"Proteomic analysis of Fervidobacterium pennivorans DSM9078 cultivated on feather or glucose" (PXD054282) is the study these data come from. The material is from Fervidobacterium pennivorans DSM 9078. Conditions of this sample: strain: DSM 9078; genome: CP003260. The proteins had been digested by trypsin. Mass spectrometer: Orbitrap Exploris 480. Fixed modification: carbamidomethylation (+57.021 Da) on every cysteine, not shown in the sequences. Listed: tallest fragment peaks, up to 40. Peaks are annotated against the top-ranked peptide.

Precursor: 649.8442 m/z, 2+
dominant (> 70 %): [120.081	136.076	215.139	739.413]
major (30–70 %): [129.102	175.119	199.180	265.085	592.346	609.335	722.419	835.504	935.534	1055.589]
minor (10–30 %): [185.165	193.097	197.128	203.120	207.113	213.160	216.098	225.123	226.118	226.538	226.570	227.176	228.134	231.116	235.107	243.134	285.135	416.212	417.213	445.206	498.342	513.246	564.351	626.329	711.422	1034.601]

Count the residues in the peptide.
It contains 11 residues.

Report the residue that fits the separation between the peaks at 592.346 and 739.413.
With a residue mass of 147.068, phenylalanine (F) matches the gap of 147.067.

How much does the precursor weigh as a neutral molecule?
The calculation (m/z − 1.00728) × 2 returns 1297.674 Da.

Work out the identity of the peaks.
120.081,immonium F
199.180,a2+
227.176,b2+
265.085,y2+
445.206,y4-H2O+
513.246,internal-EVHF
564.351,a5+
592.346,b5+
711.422,a6+
739.413,b6+
935.534,b8+
1034.601,b9+

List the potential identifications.
ILEVHFPVVMD, secure, 99%